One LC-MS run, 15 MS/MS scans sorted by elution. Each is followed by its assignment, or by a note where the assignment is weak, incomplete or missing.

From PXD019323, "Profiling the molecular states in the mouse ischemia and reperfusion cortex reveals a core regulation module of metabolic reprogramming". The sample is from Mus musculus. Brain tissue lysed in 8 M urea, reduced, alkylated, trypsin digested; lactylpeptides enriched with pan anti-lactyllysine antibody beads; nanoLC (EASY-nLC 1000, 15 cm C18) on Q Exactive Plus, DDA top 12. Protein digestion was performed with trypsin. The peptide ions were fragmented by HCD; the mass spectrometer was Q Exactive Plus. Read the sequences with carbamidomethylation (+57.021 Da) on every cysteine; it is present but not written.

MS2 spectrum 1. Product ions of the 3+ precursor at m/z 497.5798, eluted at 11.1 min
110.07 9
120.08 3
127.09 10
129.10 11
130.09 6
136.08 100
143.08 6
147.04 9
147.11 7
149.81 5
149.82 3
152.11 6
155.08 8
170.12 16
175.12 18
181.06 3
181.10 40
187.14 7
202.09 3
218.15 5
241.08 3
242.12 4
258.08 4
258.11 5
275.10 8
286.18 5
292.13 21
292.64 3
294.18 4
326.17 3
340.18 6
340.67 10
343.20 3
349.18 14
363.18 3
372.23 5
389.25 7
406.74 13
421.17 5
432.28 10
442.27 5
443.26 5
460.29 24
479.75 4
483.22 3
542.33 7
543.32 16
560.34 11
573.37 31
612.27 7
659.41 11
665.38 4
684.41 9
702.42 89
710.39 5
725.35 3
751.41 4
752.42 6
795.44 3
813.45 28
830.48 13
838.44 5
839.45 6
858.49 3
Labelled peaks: none
What it could be: not identified
Measured neutral mass: 1489.718 Da

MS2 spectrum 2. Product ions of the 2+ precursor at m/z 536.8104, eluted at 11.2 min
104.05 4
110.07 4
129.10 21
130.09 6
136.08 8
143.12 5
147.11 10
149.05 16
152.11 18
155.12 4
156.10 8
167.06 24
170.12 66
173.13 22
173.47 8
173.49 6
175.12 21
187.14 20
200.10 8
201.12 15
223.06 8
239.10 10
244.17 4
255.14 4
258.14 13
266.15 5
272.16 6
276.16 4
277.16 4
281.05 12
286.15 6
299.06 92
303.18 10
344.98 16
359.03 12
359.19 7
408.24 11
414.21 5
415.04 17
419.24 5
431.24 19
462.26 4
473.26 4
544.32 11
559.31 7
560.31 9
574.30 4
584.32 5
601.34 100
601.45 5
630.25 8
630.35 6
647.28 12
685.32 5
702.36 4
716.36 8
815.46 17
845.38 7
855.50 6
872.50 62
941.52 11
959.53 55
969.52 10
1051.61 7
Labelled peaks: 175.12 (y1), 303.18 (y2), 431.24 (y3), 544.32 (y4), 601.34 (y5), 408.24 (y6^2+), 872.50 (y7), 959.53 (y8), 201.12 (b2), 258.14 (b3), 286.15 (y2-NH3), 414.21 (y3-NH3), 584.32 (y5-NH3), 941.52 (y8-H2O), 173.13 (a2), 244.17 (int(GK[+86.0368]-CO)), 272.16 (int(GK[+86.0368])), 359.19 (int(SGK[+86.0368]))
What it could be:
1. LSGK[+86.0368]GLQQR (90%)
Mods: hydroxyisobutyrylation on K4; Error: +2.4 ppm; Explained intensity: 41%; Measured neutral mass: 1071.606 Da

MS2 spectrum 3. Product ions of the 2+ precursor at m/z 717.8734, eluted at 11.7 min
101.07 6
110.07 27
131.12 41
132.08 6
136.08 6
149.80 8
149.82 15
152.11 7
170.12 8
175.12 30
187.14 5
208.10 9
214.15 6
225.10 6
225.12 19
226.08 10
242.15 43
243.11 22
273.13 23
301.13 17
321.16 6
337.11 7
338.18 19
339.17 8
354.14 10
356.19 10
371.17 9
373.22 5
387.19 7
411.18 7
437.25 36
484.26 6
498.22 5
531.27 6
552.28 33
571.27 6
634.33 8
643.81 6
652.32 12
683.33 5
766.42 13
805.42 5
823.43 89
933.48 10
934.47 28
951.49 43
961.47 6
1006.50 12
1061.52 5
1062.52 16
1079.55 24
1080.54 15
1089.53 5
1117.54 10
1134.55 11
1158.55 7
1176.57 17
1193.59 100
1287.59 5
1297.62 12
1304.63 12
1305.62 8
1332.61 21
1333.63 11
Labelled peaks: 175.12 (y1), 338.18 (y2), 437.25 (y3), 552.28 (y4), 766.42 (y5), 823.43 (y6), 951.49 (y7), 1079.55 (y8), 1193.59 (y9), 242.15 (b2), 356.19 (b3), 484.26 (b4), 321.16 (y2-NH3), 805.42 (y6-H2O), 933.48 (y7-H2O), 934.47 (y7-NH3), 1062.52 (y8-NH3), 531.27 (y8-H2O^2+), 1176.57 (y9-NH3), 1304.63 (y10-NH3), 225.12 (b2-NH3), 339.17 (b3-NH3), 1080.54 (b9-NH3), 214.15 (a2), 243.11 (int(QN)), 371.17 (int(QNQ)), 387.19 (int(GK[+86.0368]D)), 101.07 (immonium Q), 136.08 (immonium Y)
What it could be:
1. LQNQQGK[+86.0368]DVYR (90%)
Mods: hydroxyisobutyrylation on K7; Error: +4.1 ppm; Explained intensity: 64%; Measured neutral mass: 1433.732 Da

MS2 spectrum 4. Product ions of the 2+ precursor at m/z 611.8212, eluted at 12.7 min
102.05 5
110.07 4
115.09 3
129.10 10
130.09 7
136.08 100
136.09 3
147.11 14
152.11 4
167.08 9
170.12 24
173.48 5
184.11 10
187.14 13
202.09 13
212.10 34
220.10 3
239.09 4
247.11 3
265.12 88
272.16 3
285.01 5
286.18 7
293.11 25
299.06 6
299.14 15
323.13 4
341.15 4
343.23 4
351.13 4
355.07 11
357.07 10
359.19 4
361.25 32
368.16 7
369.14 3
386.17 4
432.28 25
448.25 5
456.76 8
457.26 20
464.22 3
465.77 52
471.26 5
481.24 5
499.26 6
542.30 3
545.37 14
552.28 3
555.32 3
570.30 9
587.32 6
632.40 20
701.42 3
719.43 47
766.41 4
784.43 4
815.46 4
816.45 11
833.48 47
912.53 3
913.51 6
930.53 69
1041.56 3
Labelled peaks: 147.11 (y1), 361.25 (y2), 432.28 (y3), 545.37 (y4), 632.40 (y5), 719.43 (y6), 833.48 (y7), 930.53 (y8), 465.77 (y8^2+), 293.11 (b2), 129.10 (y1-H2O), 130.09 (y1-NH3), 343.23 (y2-H2O), 701.42 (y6-H2O), 815.46 (y7-H2O), 816.45 (y7-NH3), 912.53 (y8-H2O), 456.76 (y8-H2O^2+), 457.26 (y8-NH3^2+), 1041.56 (y9-H2O), 265.12 (a2), 184.11 (int(PN-CO)), 212.10 (int(PN)), 286.18 (int(AK[+86.0368])), 299.14 (int(PNS)), 323.13 (int(EPN-H2O)), 341.15 (int(EPN)), 359.19 (int(SSLA)), 386.17 (int(PNSS)), 102.05 (immonium E), 136.08 (immonium Y)
What it could be:
1. YEPNSSLAK[+86.0368]K (90%)
Mods: hydroxyisobutyrylation on K9; Error: +3.0 ppm; Explained intensity: 78%; Measured neutral mass: 1221.628 Da

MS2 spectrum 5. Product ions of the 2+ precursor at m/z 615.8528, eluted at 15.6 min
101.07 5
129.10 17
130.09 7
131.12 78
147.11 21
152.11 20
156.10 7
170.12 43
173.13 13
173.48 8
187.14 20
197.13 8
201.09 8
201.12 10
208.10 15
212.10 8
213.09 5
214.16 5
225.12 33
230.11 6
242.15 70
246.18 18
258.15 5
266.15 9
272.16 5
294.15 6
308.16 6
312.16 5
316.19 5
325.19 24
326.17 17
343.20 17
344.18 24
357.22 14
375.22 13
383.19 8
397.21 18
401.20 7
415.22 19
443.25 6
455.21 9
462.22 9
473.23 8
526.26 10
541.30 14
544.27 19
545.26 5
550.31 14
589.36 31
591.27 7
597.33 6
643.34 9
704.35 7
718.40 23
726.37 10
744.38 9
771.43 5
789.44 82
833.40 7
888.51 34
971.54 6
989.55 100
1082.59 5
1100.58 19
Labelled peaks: 147.11 (y1), 246.18 (y2), 375.22 (y3), 589.36 (y4), 718.40 (y5), 789.44 (y6), 888.51 (y7), 989.55 (y8), 242.15 (b2), 343.20 (b3), 129.10 (y1-H2O), 130.09 (y1-NH3), 357.22 (y3-H2O), 771.43 (y6-H2O), 971.54 (y8-H2O), 1100.58 (y9-NH3), 550.31 (y9-H2O^2+), 225.12 (b2-NH3), 325.19 (b3-H2O), 326.17 (b3-NH3), 214.16 (a2), 173.13 (int(TV-CO)), 201.09 (int(AE)), 201.12 (int(TV)), 212.10 (int(QT-H2O)), 230.11 (int(QT)), 272.16 (int(TVA)), 316.19 (int(EK[+86.0368]-CO)), 344.18 (int(EK[+86.0368])), 397.21 (int(AEK[+86.0368]-H2O)), 401.20 (int(TVAE)), 415.22 (int(AEK[+86.0368])), 443.25 (int(K[+86.0368]EV)), 455.21 (int(EK[+86.0368]E-H2O)), 473.23 (int(EK[+86.0368]E)), 544.27 (int(AEK[+86.0368]E)), 101.07 (immonium Q)
What it could be:
1. LQTVAEK[+86.0368]EVK (90%)
Mods: hydroxyisobutyrylation on K7; Error: +3.5 ppm; Explained intensity: 69%; Measured neutral mass: 1229.691 Da

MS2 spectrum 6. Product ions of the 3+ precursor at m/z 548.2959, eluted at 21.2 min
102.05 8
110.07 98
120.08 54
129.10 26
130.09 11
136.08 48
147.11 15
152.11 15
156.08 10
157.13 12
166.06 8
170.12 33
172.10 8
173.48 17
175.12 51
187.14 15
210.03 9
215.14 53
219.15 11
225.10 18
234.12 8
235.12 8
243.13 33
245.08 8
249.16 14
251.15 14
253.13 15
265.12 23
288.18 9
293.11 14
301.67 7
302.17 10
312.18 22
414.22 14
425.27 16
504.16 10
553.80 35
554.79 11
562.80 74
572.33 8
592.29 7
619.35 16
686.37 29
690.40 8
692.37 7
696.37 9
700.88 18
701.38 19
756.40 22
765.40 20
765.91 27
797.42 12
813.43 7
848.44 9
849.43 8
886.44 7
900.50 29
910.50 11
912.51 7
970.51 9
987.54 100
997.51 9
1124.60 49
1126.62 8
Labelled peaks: 175.12 (y1), 312.18 (y2), 425.27 (y3), 572.33 (y4), 686.37 (y5), 900.50 (y6), 987.54 (y7), 1124.60 (y8), 562.80 (y8^2+), 619.35 (y9^2+), 700.88 (y10^2+), 765.40 (y11^2+), 243.13 (b2), 970.51 (y7-NH3), 553.80 (y8-H2O^2+), 692.37 (y10-NH3^2+), 756.40 (y11-H2O^2+), 215.14 (a2), 225.10 (int(HS)), 251.15 (int(IH)), 265.12 (int(EY-CO)), 293.11 (int(EY)), 302.17 (int(SK[+86.0368])), 414.22 (int(YIH)), 102.05 (immonium E), 110.07 (immonium H), 120.08 (immonium F), 136.08 (immonium Y), 701.38 (y10^2+ 13C), 765.91 (y11^2+ 13C)
What it could be:
1. IEYIHSK[+86.0368]NFIHR (90%)
Mods: hydroxyisobutyrylation on K7; Error: +1.9 ppm; Explained intensity: 71%; Measured neutral mass: 1641.866 Da

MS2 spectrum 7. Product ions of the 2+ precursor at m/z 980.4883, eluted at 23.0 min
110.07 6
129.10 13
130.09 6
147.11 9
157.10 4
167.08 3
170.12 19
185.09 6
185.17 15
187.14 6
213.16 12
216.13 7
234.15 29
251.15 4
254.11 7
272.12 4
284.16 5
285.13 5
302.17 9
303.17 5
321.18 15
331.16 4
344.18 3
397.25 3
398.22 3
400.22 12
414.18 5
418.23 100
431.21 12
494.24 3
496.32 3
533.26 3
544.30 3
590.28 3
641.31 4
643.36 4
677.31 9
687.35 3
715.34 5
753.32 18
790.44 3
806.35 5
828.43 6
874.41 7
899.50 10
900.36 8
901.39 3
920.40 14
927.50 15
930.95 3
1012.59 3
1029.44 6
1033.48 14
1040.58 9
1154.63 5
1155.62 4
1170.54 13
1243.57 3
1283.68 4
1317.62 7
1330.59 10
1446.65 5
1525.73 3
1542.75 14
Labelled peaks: 147.11 (y1), 234.15 (y2), 321.18 (y3), 418.23 (y4), 533.26 (y5), 590.28 (y6), 677.31 (y7), 806.35 (y8), 920.40 (y9), 1033.48 (y10), 1170.54 (y11), 1317.62 (y12), 1446.65 (y13), 874.41 (y15^2+), 930.95 (y16^2+), 213.16 (b2), 643.36 (b5), 790.44 (b6), 927.50 (b7), 1040.58 (b8), 1154.63 (b9), 1283.68 (b10), 1542.75 (b13), 129.10 (y1-H2O), 130.09 (y1-NH3), 216.13 (y2-H2O), 303.17 (y3-H2O), 400.22 (y4-H2O), 496.32 (b4-H2O), 1525.73 (b13-NH3), 185.17 (a2), 899.50 (a7), 1012.59 (a8), 157.10 (int(PS-CO)), 167.08 (int(PS-H2O)), 185.09 (int(PS)), 251.15 (int(HL)), 254.11 (int(PSS-H2O)), 272.12 (int(PSS)), 284.16 (int(SK[+86.0368]-H2O)), 285.13 (int(FH)), 302.17 (int(SK[+86.0368])), 344.18 (int(K[+86.0368]E)), 398.22 (int(FHL)), 414.18 (int(EFH)), 431.21 (int(SK[+86.0368]E)), 494.24 (int(HLNE)), 544.30 (int(LSK[+86.0368]E)), 110.07 (immonium H)
What it could be:
1. VLSK[+86.0368]EFHLNESGDPSSK (90%)
Mods: hydroxyisobutyrylation on K4; Error: +1.8 ppm; Explained intensity: 82%; Measured neutral mass: 1958.962 Da

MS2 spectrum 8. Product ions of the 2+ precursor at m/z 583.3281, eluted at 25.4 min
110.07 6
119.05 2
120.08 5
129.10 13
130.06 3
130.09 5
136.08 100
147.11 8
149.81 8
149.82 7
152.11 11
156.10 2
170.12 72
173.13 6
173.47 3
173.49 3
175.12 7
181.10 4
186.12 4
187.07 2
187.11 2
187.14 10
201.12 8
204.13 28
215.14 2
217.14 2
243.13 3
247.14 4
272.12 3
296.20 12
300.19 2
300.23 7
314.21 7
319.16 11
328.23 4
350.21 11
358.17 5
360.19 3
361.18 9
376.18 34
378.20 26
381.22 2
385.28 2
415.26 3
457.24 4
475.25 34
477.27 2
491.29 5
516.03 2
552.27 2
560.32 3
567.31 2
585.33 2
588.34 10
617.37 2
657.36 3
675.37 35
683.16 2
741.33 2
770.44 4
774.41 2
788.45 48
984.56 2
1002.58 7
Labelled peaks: 147.11 (y1), 204.13 (y2), 319.16 (y3), 376.18 (y4), 475.25 (y5), 588.34 (y6), 675.37 (y7), 788.45 (y8), 1002.58 (y9), 378.20 (b2), 491.29 (b3), 129.10 (y1-H2O), 130.09 (y1-NH3), 186.12 (y2-H2O), 187.11 (y2-NH3), 358.17 (y4-H2O), 457.24 (y5-H2O), 657.36 (y7-H2O), 770.44 (y8-H2O), 360.19 (b2-H2O), 361.18 (b2-NH3), 560.32 (b4-H2O), 350.21 (a2), 173.13 (int(LS-CO)), 201.12 (int(LS)), 272.12 (int(VGD)), 296.20 (int(LSI-H2O)), 300.19 (int(SIV)), 300.23 (int(K[+86.0368]L-CO)), 314.21 (int(LSI)), 328.23 (int(K[+86.0368]L)), 415.26 (int(K[+86.0368]LS)), 136.08 (immonium Y)
What it could be:
1. YK[+86.0368]LSIVGDGK (90%)
Mods: hydroxyisobutyrylation on K2; Error: +2.2 ppm; Explained intensity: 72%; Measured neutral mass: 1164.642 Da

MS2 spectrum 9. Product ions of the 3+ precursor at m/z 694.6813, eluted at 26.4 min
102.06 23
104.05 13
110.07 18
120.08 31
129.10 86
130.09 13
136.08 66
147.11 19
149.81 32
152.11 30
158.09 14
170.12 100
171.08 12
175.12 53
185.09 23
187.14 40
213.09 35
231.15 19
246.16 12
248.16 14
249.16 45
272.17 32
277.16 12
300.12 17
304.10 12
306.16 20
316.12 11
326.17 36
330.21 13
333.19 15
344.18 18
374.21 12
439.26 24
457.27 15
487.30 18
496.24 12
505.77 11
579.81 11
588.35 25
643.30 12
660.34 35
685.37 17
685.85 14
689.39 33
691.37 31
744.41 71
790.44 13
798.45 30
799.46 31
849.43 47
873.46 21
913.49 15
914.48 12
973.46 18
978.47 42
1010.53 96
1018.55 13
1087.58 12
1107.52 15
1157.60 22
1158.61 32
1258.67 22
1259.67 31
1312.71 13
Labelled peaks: 175.12 (y1), 246.16 (y2), 374.21 (y3), 487.30 (y4), 588.35 (y5), 689.39 (y6), 849.43 (y7), 978.47 (y8), 1107.52 (y9), 344.18 (b2), 457.27 (b3), 691.37 (b5), 790.44 (b6), 158.09 (y1-NH3), 326.17 (b2-H2O), 439.26 (b3-H2O), 102.06 (a1), 136.08 (immonium Y)
What it could be:
1. EK[+86.0368]LYAVNAEECTTLQAR (90%)
Mods: hydroxyisobutyrylation on K2; Error: +5.8 ppm; Explained intensity: 29%; Measured neutral mass: 2081.022 Da

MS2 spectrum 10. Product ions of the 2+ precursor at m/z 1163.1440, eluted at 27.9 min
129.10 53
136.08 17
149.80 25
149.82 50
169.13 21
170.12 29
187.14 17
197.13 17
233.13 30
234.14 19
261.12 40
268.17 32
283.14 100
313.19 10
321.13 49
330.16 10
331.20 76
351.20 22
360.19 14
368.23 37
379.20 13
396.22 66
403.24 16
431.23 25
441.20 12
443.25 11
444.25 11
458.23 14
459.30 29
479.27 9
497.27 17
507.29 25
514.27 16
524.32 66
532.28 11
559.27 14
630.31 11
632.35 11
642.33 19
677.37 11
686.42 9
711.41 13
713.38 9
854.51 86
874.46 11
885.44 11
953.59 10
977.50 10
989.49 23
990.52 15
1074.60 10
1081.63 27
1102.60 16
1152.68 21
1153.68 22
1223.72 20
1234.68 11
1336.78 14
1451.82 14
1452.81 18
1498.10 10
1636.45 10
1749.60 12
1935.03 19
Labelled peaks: 234.14 (y2), 331.20 (y3), 459.30 (y4), 686.42 (y6), 854.51 (y8), 953.59 (y9), 1081.63 (y11), 1152.68 (y12), 1223.72 (y13), 1336.78 (y14), 1451.82 (y15), 261.12 (b2), 360.19 (b3), 431.23 (b4), 532.28 (b5), 874.46 (b7), 989.49 (b8), 1102.60 (b9), 129.10 (y1-H2O), 313.19 (y3-H2O), 514.27 (b5-H2O), 642.33 (b6-H2O), 233.13 (a2), 403.24 (a4), 268.17 (int(PVA)), 283.14 (int(PAN)), 396.22 (int(PANL)), 443.25 (int(K[+86.0368]DL)), 444.25 (int(TQK[+86.0368])), 497.27 (int(PVATQ)), 524.32 (int(PANLK)), 559.27 (int(TQK[+86.0368]D)), 711.41 (int(PVATQK[+86.0368])), 136.08 (immonium Y), 1153.68 (y12 13C)
What it could be:
1. YPVATQK[+86.0368]DLAAGAVPANLKPSK (90%)
Mods: hydroxyisobutyrylation on K7; Error: -0.2 ppm; Explained intensity: 66%; Measured neutral mass: 2324.273 Da

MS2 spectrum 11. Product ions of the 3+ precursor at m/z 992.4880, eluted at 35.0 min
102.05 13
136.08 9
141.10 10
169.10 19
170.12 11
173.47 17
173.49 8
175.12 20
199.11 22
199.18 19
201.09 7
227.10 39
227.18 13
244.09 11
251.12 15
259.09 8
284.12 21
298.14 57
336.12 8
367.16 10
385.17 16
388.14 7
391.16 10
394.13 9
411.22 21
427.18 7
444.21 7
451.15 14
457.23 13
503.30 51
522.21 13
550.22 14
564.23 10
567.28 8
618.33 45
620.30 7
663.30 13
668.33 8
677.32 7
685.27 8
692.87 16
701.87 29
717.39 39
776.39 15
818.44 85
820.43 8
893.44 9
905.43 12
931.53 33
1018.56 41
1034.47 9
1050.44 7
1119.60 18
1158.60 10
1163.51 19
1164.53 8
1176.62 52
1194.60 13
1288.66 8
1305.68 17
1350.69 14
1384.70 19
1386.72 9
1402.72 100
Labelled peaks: 175.12 (y1), 503.30 (y3), 618.33 (y4), 717.39 (y5), 818.44 (y6), 931.53 (y7), 1018.56 (y8), 1119.60 (y9), 1176.62 (y10), 1305.68 (y11), 1402.72 (y12), 701.87 (y12^2+), 227.18 (b2), 457.23 (b4), 620.30 (b5), 677.32 (b6), 776.39 (b7), 905.43 (b8), 1034.47 (b9), 1163.51 (b10), 1158.60 (y10-H2O), 1288.66 (y11-NH3), 1384.70 (y12-H2O), 692.87 (y12-H2O^2+), 199.18 (a2), 141.10 (int(PA-CO)), 169.10 (int(PA)), 199.11 (int(EP-CO)), 201.09 (int(AE)), 227.10 (int(EP)), 259.09 (int(EE)), 284.12 (int(PEG)), 298.14 (int(EPA)), 336.12 (int(DYG)), 385.17 (int(PEGT)), 388.14 (int(EEE)), 394.13 (int(DDY)), 411.22 (int(PAEL)), 427.18 (int(EEPA)), 444.21 (int(DNK[+86.0368])), 451.15 (int(DDYG)), 102.05 (immonium E), 136.08 (immonium Y)
What it could be:
1. LIDDYGVEEEPAELPEGTSLTVDNK[+86.0368]R (90%)
Mods: hydroxyisobutyrylation on K25; Error: +4.3 ppm; Explained intensity: 82%; Measured neutral mass: 2974.442 Da

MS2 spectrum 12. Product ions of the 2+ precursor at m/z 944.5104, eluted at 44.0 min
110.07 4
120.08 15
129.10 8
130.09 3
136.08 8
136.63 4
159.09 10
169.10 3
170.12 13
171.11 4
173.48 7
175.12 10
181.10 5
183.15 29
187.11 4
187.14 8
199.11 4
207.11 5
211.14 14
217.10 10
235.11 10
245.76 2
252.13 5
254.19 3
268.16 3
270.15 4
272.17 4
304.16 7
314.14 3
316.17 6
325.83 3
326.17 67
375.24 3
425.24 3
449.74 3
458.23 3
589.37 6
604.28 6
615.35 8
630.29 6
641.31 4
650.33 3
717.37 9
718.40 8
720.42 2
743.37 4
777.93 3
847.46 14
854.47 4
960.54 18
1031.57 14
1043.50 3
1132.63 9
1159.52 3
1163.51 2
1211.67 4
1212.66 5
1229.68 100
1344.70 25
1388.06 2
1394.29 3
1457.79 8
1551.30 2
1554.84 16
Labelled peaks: 175.12 (y1), 375.24 (y3), 589.37 (y4), 847.46 (y6), 960.54 (y7), 1031.57 (y8), 1132.63 (y9), 1229.68 (y10), 615.35 (y10^2+), 1344.70 (y11), 1457.79 (y12), 1554.84 (y13), 777.93 (y13^2+), 235.11 (b2), 1211.67 (y10-H2O), 1212.66 (y10-NH3), 217.10 (b2-H2O), 316.17 (b3-H2O), 207.11 (a2), 169.10 (int(SV-H2O)), 171.11 (int(PT-CO)), 181.10 (int(PT-H2O)), 183.15 (int(PL-CO)), 187.11 (int(SV)), 199.11 (int(PT)), 211.14 (int(PL)), 252.13 (int(PTA-H2O)), 270.15 (int(PTA)), 314.14 (int(DPT)), 326.17 (int(PLD)), 641.31 (int(PTALEE)), 120.08 (immonium F)
What it could be:
1. FSVPLDPTALEEK[+86.0368]SLR (90%)
Mods: hydroxyisobutyrylation on K13; Error: +3.9 ppm; Explained intensity: 74%; Measured neutral mass: 1887.006 Da

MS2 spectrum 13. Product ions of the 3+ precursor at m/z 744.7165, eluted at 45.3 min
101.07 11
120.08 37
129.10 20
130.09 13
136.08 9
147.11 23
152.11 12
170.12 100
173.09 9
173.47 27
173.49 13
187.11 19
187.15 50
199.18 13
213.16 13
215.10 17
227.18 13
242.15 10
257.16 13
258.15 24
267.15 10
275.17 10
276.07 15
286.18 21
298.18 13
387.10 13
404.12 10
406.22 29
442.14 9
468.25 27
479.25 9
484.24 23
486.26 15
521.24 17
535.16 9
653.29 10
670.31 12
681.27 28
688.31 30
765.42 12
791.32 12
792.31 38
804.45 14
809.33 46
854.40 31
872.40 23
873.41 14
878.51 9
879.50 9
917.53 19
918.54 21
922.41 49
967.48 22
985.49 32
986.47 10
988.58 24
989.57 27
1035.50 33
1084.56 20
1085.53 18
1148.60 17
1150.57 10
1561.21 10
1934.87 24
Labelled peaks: 147.11 (y1), 275.17 (y2), 406.22 (y3), 521.24 (y4), 681.27 (y5), 809.33 (y6), 922.41 (y7), 1035.50 (y8), 1148.60 (y9), 486.26 (b4), 688.31 (b6), 872.40 (b8), 985.49 (b9), 1084.56 (b10), 129.10 (y1-H2O), 130.09 (y1-NH3), 257.16 (y2-H2O), 258.15 (y2-NH3), 791.32 (y6-H2O), 792.31 (y6-NH3), 468.25 (b4-H2O), 670.31 (b6-H2O), 854.40 (b8-H2O), 967.48 (b9-H2O), 484.24 (b9-H2O^2+), 173.09 (a2), 199.18 (int(LL-CO)), 213.16 (int(IV)), 227.18 (int(LL)), 242.15 (int(LQ)), 276.07 (int(CD)), 286.18 (int(AK[+86.0368])), 298.18 (int(PSI)), 404.12 (int(QCD)), 535.16 (int(QCDM)), 101.07 (immonium Q)
What it could be:
1. EAAK[+86.0368]SDPSIVLLLQCDMQK (85%)
Mods: hydroxyisobutyrylation on K4; Error: +4.4 ppm; Explained intensity: 57%; Measured neutral mass: 2231.128 Da

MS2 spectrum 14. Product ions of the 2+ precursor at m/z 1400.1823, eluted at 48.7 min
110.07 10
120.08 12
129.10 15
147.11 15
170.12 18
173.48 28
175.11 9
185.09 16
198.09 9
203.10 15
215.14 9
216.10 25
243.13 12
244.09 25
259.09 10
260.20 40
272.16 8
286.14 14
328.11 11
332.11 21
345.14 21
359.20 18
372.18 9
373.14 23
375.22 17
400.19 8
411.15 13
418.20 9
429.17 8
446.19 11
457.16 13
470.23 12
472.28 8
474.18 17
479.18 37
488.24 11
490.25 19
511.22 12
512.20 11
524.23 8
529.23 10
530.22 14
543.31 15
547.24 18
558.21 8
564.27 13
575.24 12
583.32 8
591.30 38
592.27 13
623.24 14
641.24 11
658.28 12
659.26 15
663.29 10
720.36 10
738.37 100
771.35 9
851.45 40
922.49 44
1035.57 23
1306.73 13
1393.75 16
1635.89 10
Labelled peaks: 147.11 (y1), 260.20 (y2), 375.22 (y3), 490.25 (y4), 591.30 (y5), 738.37 (y6), 851.45 (y7), 922.49 (y8), 1035.57 (y9), 1306.73 (y11), 1635.89 (y14), 203.10 (b2), 418.20 (b4), 547.24 (b5), 129.10 (y1-H2O), 720.36 (y6-H2O), 185.09 (b2-H2O), 286.14 (b3-H2O), 400.19 (b4-H2O), 529.23 (b5-H2O), 530.22 (b5-NH3), 658.28 (b6-H2O), 659.26 (b6-NH3), 771.35 (b7-H2O), 175.11 (a2), 198.09 (int(TN-H2O)), 215.14 (int(EL-CO)), 216.10 (int(TN)), 243.13 (int(EL)), 244.09 (int(NE)), 259.09 (int(EE)), 272.16 (int(GK[+86.0368])), 332.11 (int(TDD)), 345.14 (int(TNE)), 359.20 (int(SGK[+86.0368])), 373.14 (int(NEE)), 446.19 (int(TTNE)), 472.28 (int(SGK[+86.0368]L)), 474.18 (int(TNEE)), 479.18 (int(FTDD)), 488.24 (int(ESGK[+86.0368])), 120.08 (immonium F)
What it could be:
1. TTTNEELEDMLESGK[+86.0368]LAIFTDDIK (90%)
Mods: hydroxyisobutyrylation on K15; Error: +2.9 ppm; Explained intensity: 75%; Measured neutral mass: 2798.350 Da

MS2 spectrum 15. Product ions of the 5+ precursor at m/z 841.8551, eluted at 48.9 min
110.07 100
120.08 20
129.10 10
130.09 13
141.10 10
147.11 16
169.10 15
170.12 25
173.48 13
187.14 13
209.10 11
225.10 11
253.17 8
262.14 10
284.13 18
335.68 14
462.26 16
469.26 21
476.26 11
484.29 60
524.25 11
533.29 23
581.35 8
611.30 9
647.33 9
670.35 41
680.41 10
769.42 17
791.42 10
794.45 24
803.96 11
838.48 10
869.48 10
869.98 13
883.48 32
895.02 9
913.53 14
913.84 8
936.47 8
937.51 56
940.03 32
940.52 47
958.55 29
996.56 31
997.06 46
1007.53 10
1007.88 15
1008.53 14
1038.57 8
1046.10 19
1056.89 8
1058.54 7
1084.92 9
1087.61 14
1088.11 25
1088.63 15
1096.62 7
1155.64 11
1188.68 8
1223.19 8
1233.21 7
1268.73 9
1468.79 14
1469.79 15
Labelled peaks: 147.11 (y1), 262.14 (y2), 462.26 (y4), 533.29 (y5), 670.35 (y6), 335.68 (y6^2+), 769.42 (y7), 937.51 (y9), 469.26 (y9^2+), 1038.57 (y10), 1007.53 (y19^2+), 484.29 (b4), 581.35 (b5), 680.41 (b6), 794.45 (b7), 1155.64 (b9), 1268.73 (b10), 883.48 (b14^2+), 940.03 (b15^2+), 996.56 (b16^2+), 1046.10 (b17^2+), 1096.62 (b18^2+), 1188.68 (b20^2+), 129.10 (y1-H2O), 130.09 (y1-NH3), 253.17 (b2-NH3), 1087.61 (b18-H2O^2+), 1088.11 (b18-NH3^2+), 1223.19 (b21-H2O^2+), 141.10 (int(PA-CO)), 169.10 (int(PA)), 209.10 (int(HA)), 225.10 (int(SH)), 284.13 (int(PAD)), 476.26 (int(PAVHA)), 110.07 (immonium H), 120.08 (immonium F), 940.52 (b15^2+ 13C), 997.06 (b16^2+ 13C)
What it could be:
1. LRVDPVNFK[+86.0368]LLSHCLLVTLASHHPADFTPAVHASLDK (90%)
Mods: hydroxyisobutyrylation on K9; Error: +3.2 ppm; Explained intensity: 74%; Measured neutral mass: 4204.239 Da